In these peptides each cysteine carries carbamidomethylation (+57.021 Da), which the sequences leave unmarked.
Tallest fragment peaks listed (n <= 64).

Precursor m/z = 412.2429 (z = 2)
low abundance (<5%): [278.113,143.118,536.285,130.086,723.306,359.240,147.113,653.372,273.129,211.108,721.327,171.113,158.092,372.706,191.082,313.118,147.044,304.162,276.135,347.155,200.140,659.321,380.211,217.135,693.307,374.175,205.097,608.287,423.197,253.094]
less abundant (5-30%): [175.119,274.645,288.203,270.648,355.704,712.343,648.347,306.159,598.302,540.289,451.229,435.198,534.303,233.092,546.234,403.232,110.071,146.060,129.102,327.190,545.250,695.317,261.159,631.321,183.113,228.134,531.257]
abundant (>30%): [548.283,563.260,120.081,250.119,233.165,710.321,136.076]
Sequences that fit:
- IGLHDLR (likely)
- LGLHDLR (long shot)
Neutral mass: 822.471 Da
Peaks accounted for for the leading candidate:
110.07	imm H
143.12	a2
158.09	y1-NH3
171.11	b2
175.12	y1
270.65	y4++
288.20	y2
327.19	y5++
355.70	y6++
403.23	y3
536.29	b5
540.29	y4
653.37	y5

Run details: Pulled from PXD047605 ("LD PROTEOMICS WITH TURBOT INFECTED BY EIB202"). Organism(s): Scophthalmus maximus. Recorded for this sample: material: liver lipid droplets; time: 48 hours post-injection; treatment: PBS injection (control). The digesting enzyme was trypsin. MS instrument: Q Exactive HF | fragmentation: HCD.